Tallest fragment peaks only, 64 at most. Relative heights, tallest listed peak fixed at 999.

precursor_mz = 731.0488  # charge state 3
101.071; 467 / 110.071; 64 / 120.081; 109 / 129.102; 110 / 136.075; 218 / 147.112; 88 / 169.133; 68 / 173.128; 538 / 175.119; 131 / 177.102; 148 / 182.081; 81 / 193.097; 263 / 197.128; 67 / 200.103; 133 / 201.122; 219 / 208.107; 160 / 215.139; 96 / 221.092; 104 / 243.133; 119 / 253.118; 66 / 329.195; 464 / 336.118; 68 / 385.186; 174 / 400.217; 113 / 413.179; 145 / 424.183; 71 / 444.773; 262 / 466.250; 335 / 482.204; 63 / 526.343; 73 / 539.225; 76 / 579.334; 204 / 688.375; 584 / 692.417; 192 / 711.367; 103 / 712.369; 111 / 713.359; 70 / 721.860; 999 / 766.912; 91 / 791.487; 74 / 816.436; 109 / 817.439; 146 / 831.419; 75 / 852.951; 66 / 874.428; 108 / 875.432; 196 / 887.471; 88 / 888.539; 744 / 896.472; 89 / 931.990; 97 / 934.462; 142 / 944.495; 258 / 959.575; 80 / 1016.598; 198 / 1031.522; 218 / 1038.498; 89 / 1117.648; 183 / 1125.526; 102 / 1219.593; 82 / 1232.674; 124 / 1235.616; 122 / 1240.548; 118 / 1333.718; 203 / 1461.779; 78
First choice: SLQASATAQTDTGAPVIIHPGR - high
Mods: none; Elemental formula: C93H155N29O32; Precursor mass error: -6.7 ppm; Backbone bonds with an ion: 18 of 21; Protein: Phosphotriesterase-related protein-like (LOC116288814, A0A6P8H7Q8); Residues: 184-205
Fragment ions: 175.119 [y1] | 329.195 [y3] | 466.250 [y4] | 579.334 [y5] | 692.417 [y6] | 791.487 [y7] | 888.539 [y8] | 444.773 [y8 2+] | 959.575 [y9] | 1016.598 [y10] | 1117.648 [y11] | 1232.674 [y12] | 1333.718 [y13] | 1461.779 [y14] | 766.912 [y15 2+] | 817.439 [y16 2+] | 852.951 [y17 2+] | 896.472 [y18 2+] | 201.122 [b2] | 400.217 [b4] | 931.990 [b19 2+] | 887.471 [y18-H2O 2+] | 712.369 [b8-H2O] | 173.128 [a2] | 169.133 [internal-PV-CO] | 197.128 [internal-PV] | 200.103 [internal-QA] | 101.071 [imm. Q] | 110.071 [imm. H]
Another precursor seems to contribute: QPGFSGAQPPATFR (2+), giving 688.375 [y6] | 816.436 [y7] | 944.495 [y9] | 1031.522 [y10] | 1038.498 [b11] | 1235.616 [y12]

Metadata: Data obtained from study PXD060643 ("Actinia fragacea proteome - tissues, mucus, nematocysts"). The analysed material came from Actinia fragacea. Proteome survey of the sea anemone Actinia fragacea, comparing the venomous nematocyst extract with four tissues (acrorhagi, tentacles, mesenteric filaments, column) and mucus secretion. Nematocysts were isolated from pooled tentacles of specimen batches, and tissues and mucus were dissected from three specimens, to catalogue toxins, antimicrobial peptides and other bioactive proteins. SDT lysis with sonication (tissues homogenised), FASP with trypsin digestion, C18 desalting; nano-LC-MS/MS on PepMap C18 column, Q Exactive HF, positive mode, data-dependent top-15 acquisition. Conditions of this sample: material: nematocysts; extract: SDT buffer protein extract, trypsin digest. The digesting enzyme was trypsin. Acquisition instrument: Q Exactive HF.